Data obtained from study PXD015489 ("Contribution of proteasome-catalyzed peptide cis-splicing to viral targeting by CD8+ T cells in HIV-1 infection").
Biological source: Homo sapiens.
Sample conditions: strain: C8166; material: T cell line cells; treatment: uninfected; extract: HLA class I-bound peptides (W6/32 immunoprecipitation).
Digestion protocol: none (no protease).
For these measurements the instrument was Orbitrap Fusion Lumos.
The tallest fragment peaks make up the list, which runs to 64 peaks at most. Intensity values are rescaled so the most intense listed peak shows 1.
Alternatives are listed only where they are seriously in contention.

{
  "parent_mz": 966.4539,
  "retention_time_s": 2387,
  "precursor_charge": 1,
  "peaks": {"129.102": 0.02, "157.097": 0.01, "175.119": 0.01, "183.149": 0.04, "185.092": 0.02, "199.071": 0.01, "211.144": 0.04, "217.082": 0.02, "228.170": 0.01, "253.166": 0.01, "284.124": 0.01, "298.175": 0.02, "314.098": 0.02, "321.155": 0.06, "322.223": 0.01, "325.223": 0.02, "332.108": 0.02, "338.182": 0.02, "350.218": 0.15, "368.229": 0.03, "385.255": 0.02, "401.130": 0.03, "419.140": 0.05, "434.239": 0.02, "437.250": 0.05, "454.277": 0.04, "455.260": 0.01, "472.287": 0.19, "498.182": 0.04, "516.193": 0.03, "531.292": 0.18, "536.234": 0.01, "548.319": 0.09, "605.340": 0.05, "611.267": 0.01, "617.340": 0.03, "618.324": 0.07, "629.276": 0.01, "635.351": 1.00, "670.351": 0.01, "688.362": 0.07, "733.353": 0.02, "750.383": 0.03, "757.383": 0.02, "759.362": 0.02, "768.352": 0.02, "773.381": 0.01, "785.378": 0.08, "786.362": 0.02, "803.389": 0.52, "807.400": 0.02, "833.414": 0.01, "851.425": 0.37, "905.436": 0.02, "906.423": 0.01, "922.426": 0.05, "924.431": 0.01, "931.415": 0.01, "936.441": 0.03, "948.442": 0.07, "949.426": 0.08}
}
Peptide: DTDSPIYR [moderate, 65%]; else DTDPSIYR [very weak, 10%]
Two adjacent residues could be the other way round.
Observed mass: 965.447 Da
Fragment matches (top candidate): 635.351 -> y5; 851.425 -> y7; 531.292 -> y4-NH3; 548.319 -> y4; 949.426 -> precursor-NH3; 948.442 -> precursor-H2O; 618.324 -> y5-NH3; 419.140 -> b4; 183.149 -> int(PI-CO); 211.144 -> int(PI); 498.182 -> b5-H2O; 516.193 -> b5; 401.130 -> b4-H2O; 750.383 -> y6; 617.340 -> y5-H2O; 217.082 -> b2; 332.108 -> b3; 338.182 -> y2; 733.353 -> y6-NH3; 185.092 -> int(SP); 298.175 -> int(SPI); 629.276 -> b6; 175.119 -> y1; 833.414 -> y7-H2O; 611.267 -> b6-H2O; 157.097 -> int(SP-CO)